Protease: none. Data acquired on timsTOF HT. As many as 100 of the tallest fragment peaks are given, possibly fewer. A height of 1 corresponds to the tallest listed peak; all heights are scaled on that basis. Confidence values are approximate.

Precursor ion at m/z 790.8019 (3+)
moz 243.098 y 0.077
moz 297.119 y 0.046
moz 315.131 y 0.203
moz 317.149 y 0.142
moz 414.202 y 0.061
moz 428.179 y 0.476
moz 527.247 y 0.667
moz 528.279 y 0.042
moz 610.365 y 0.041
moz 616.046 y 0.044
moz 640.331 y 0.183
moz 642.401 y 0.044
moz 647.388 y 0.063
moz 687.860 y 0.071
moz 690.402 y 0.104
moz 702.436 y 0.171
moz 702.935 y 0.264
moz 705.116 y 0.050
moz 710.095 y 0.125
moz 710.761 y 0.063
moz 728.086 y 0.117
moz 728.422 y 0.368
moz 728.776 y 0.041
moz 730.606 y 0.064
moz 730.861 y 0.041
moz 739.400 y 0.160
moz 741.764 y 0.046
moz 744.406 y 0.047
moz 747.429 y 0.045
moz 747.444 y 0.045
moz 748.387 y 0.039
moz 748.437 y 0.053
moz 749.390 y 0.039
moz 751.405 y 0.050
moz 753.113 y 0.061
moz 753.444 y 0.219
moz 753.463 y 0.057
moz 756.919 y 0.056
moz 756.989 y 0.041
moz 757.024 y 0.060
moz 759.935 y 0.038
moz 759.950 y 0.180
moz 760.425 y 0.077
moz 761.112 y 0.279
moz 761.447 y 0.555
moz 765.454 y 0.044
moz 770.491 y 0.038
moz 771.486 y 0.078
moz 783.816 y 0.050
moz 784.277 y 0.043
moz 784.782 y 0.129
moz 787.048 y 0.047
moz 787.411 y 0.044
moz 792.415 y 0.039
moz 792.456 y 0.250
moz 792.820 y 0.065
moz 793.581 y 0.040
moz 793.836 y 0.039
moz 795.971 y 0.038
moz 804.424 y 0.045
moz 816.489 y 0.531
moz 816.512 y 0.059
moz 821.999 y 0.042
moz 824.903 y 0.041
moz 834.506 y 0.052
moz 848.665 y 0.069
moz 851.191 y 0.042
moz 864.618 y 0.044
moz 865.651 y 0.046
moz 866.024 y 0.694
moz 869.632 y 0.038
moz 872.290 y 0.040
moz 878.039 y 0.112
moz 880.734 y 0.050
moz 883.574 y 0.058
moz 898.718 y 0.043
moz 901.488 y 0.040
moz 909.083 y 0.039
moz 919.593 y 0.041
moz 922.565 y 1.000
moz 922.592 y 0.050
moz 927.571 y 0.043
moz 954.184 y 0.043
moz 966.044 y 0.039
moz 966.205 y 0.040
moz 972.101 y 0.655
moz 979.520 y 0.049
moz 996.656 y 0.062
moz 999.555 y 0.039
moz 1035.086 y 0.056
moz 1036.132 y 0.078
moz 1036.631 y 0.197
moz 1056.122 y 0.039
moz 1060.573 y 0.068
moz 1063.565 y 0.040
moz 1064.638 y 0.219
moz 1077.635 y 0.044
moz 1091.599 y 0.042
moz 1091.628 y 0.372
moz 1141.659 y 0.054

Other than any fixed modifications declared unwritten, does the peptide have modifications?
Yes, this peptide has acetylation on the N-terminus.

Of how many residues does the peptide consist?
Number of residues: 23.

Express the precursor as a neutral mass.
Multiplying (m/z − 1.00728) by 3 gives a neutral mass of 2369.384 Da.

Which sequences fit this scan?
[Acetyl]-AEGQVLVLDGRGHLLGRLAAIVA
Probability correct: 90%

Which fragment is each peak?
b2 (243.098) | internal-EGQ-H2O (297.119) | internal-EGQ (315.131) | internal-EGQV (414.202) | b4 (428.179) | b5 (527.247) | b6 (640.331) | b13++ (687.860) | y14++ (702.436) | y14++ iso1 (702.935) | y21+++ (710.095) | b7 (739.400) | b14++ (744.406) | y22+++ (753.113) | y8-NH3 (753.463) | y15++ (759.950) | y8 (770.491) | precursor-H2O+++ (784.782) | y16++ (816.489) | y17++ (866.024) | y9 (883.574) | y18++ (922.565) | y19++ (972.101) | y10 (996.656) | b20++ (1035.086) | y20++ (1036.132) | y21-NH3++ (1056.122) | y21++ (1064.638) | b21++ (1091.628)